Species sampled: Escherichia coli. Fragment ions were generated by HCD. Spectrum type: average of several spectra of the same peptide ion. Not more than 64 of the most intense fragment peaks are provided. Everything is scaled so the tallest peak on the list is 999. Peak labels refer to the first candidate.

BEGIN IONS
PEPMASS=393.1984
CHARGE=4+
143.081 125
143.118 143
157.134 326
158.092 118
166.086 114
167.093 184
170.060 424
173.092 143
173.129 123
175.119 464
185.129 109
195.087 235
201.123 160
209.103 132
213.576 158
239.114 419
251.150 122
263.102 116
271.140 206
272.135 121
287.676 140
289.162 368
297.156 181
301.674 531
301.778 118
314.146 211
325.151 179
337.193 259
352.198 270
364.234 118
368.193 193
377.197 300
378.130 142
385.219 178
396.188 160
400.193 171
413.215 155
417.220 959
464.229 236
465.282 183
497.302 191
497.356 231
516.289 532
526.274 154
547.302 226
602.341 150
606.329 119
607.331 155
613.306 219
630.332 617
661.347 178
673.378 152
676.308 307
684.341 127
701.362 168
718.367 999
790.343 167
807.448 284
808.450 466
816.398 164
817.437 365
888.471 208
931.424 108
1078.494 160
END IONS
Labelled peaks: 718.367 is y7; 175.119 is y1; 239.114 is b2; 817.437 is y8; 377.197 is y3; 352.198 is b3; 547.302 is y5; 888.471 is y9; 271.140 is int VGN; 465.282 is b4; 661.347 is y6; 158.092 is y1-NH3; 364.234 is int HLL
Leading candidate: THLLH(ph)AVGNGIMAR 99%
Formula: C64H109N22O20PS | Calculated monoisotopic mass: 1568.7647 Da | Taxon: Escherichia coli | Order taken from the database: T1-H2, G10-I11, M12-A13